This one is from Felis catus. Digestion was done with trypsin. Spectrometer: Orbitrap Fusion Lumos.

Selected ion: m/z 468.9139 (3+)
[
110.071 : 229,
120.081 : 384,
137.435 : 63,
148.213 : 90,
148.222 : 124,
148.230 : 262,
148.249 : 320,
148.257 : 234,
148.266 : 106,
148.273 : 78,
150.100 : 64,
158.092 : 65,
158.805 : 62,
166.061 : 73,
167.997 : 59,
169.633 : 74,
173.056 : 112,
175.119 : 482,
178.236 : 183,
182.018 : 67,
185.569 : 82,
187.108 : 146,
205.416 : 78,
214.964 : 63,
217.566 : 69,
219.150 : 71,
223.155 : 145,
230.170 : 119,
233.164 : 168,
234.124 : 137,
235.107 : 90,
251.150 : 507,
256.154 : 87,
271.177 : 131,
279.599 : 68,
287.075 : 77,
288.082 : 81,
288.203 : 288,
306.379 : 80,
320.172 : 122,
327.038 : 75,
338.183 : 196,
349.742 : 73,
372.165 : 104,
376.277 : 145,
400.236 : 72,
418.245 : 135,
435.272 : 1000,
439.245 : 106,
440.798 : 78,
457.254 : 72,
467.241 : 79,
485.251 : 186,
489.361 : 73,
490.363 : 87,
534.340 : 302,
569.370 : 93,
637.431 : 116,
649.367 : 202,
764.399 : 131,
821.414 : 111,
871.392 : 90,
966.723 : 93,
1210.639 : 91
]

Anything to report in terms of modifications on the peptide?
None.

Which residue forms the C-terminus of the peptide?
That is arginine (R).

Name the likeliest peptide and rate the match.
LHSFVGDDVFLR
Probability correct: 0.99

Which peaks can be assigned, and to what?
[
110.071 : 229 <Imm-H>,
120.081 : 384 <Imm-F>,
137.435 : 63 <?>,
148.213 : 90 <?>,
148.222 : 124 <?>,
148.230 : 262 <?>,
148.249 : 320 <?>,
148.257 : 234 <?>,
148.266 : 106 <?>,
148.273 : 78 <?>,
150.100 : 64 <?>,
158.092 : 65 <y1-NH3>,
158.805 : 62 <?>,
166.061 : 73 <?>,
167.997 : 59 <?>,
169.633 : 74 <?>,
173.056 : 112 <int. GD>,
175.119 : 482 <y1>,
178.236 : 183 <?>,
182.018 : 67 <?>,
185.569 : 82 <?>,
187.108 : 146 <?>,
205.416 : 78 <?>,
214.964 : 63 <?>,
217.566 : 69 <?>,
219.150 : 71 <?>,
223.155 : 145 <a2>,
230.170 : 119 <?>,
233.164 : 168 <?>,
234.124 : 137 <b4-H2O 2+>,
235.107 : 90 <int. SF>,
251.150 : 507 <b2>,
256.154 : 87 <?>,
271.177 : 131 <y2-NH3>,
279.599 : 68 <?>,
287.075 : 77 <?>,
288.082 : 81 <int. GDD>,
288.203 : 288 <y2>,
306.379 : 80 <?>,
320.172 : 122 <b3-H2O>,
327.038 : 75 <?>,
338.183 : 196 <b3>,
349.742 : 73 <?>,
372.165 : 104 <int. HSF>,
376.277 : 145 <?>,
400.236 : 72 <?>,
418.245 : 135 <y3-NH3>,
435.272 : 1000 <y3>,
439.245 : 106 <?>,
440.798 : 78 <?>,
457.254 : 72 <a4>,
467.241 : 79 <b4-H2O>,
485.251 : 186 <b4>,
489.361 : 73 <?>,
490.363 : 87 <?>,
534.340 : 302 <y4>,
569.370 : 93 <?>,
637.431 : 116 <?>,
649.367 : 202 <y5>,
764.399 : 131 <y6>,
821.414 : 111 <y7>,
871.392 : 90 <b8>,
966.723 : 93 <?>,
1210.639 : 91 <?>
]

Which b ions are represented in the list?
b2, b3, b4 and b8.